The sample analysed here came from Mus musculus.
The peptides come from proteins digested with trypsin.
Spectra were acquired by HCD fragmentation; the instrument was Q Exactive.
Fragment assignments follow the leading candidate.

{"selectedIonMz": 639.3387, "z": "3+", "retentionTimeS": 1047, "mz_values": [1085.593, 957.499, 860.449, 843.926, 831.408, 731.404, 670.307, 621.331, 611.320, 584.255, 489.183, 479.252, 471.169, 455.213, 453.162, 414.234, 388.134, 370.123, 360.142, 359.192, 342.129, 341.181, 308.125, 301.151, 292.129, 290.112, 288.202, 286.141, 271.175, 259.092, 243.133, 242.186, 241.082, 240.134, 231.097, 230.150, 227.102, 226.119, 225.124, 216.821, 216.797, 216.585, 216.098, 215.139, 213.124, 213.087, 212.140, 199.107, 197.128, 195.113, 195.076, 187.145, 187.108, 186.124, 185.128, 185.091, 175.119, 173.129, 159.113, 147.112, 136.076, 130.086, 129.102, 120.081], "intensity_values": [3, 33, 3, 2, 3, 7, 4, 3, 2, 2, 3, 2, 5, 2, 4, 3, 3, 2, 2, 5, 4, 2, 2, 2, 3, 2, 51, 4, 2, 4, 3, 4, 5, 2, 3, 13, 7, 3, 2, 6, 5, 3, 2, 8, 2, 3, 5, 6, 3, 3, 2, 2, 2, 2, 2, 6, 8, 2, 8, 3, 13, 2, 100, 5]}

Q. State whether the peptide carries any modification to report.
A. The answer is no.

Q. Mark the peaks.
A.
y1: 175.12
y2: 288.20
y6: 731.40
y7: 860.45
y8: 957.50
y8++: 479.25
y9: 1085.59
y14++: 843.93
b2: 230.15
b3: 359.19
b7: 831.41
y2-NH3: 271.18
b2-H2O: 212.14
b2-NH3: 213.12
b3-H2O: 341.18
internal EET-H2O: 342.13
internal EET: 360.14
internal EEE-H2O: 370.12
internal EEE: 388.13
internal EEET: 489.18
internal PESQLD: 670.31

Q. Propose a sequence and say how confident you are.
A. TKEEETLKPESQLDLR
Confidence in the match: confident

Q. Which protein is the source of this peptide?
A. Poly [ADP-ribose] polymerase 2 (Parp2, O88554), residues 198 to 213.

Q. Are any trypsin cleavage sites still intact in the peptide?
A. The missed-cleavage count is 1, with no cut after K2.

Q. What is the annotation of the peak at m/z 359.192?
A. m/z 359.192 is identified as b3, representing the first 3 residues (TKE), charge 1+.